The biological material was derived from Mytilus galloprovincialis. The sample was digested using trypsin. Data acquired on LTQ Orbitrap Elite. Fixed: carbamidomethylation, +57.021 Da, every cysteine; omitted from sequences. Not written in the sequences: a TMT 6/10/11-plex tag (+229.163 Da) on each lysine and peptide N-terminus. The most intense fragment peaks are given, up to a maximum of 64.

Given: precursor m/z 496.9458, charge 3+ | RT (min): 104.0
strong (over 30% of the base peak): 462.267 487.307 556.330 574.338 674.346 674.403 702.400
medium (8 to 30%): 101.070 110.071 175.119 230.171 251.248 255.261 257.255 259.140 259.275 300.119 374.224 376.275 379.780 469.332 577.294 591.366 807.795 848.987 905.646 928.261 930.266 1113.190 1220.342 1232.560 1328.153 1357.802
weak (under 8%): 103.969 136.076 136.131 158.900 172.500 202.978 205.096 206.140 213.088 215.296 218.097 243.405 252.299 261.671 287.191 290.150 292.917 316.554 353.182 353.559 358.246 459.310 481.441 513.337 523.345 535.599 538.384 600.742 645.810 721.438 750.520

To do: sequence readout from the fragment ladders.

The precursor sits at m/z 496.9458 with charge 3+, so the neutral mass is 1487.816 Da.

With water plus a proton (19.018) as the starting point, the y ladder from the C-terminus reads:
y1 175.119: +156.101 = R
y 462.267: +287.148 = a gap that may be M + R (this step gives no order)
y 577.294: +115.027 = D
y 674.346: +97.052 = P
Last y ion to whole peptide (MH+): 814.48 = a gap (residues unknown)

For the b series, read from the N-terminus and start from a proton (1.007):
b1 287.191: +286.184 = G with the terminal +229.16
b2 374.224: +87.033 = S
b3 487.307: +113.083 = L/I
b4 574.338: +87.031 = S
b5 702.400: +128.062 = Q

Joining the ladders at b 702.400 and y 674.346: 113.08 = L/I

Reading, N- to C-terminus: GSLSQLPD{287.148}R (unresolved stretches are given as masses). Any L could be I.

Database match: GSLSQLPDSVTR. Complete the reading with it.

- SVT: calculated 287.148, observed 287.148
Whole peptide: calculated 1487.815 Da, measured 1487.816.

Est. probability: 99%
Peaks accounted for: 101.070 = imm(Q), 175.119 = y1, 213.088 = internal PD, 230.171 = whole tag, 259.140 = y2-NH3, 287.191 = b1, 300.119 = internal PDS, 374.224 = b2, 459.310 = a3, 462.267 = y4, 487.307 = b3, 556.330 = b4-H2O, 574.338 = b4, 577.294 = y5, 674.346 = y6, 674.403 = a5, 702.400 = b5